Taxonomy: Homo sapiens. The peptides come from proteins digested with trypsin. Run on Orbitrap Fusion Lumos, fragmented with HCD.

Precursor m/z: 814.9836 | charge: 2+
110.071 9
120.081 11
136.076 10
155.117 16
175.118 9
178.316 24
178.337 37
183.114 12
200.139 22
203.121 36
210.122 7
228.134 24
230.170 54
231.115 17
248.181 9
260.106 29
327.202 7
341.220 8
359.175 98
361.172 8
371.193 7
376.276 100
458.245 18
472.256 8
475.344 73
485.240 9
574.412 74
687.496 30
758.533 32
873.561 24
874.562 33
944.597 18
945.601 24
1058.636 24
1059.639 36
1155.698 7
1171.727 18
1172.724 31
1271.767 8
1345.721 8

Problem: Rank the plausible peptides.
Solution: VMQVLNADAIVVK(+229.16) [99%]

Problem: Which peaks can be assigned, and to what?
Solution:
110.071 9 ?
120.081 11 ?
136.076 10 ?
155.117 16 ?
175.118 9 ?
178.316 24 ?
178.337 37 ?
183.114 12 ?
200.139 22 QV-CO internal
203.121 36 a2+
210.122 7 ?
228.134 24 QV internal
230.170 54 cleaved tag
231.115 17 b2+
248.181 9 ?
260.106 29 MQ internal
327.202 7 VLN internal
341.220 8 QVL internal
359.175 98 b3+
361.172 8 ?
371.193 7 ADAI internal
376.276 100 y1+
458.245 18 b4+
472.256 8 MQVL internal
475.344 73 y2+
485.240 9 ?
574.412 74 y3+
687.496 30 y4+
758.533 32 y5+
873.561 24 y6+
874.562 33 ?
944.597 18 y7+
945.601 24 ?
1058.636 24 y8+
1059.639 36 ?
1155.698 7 ?
1171.727 18 y9+
1172.724 31 ?
1271.767 8 ?
1345.721 8 ?

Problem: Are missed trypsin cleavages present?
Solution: Count: 0.

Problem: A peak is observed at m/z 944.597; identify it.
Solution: What appears at m/z 944.597 is y7+, namely the last 7 residues (ADAIVVK), charge 1+.

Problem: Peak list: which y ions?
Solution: y1, y2, y3, y4, y5, y6, y7, y8 and y9.

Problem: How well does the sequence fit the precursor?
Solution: The theoretical m/z is 814.9840, which gives an error of -0.5 ppm.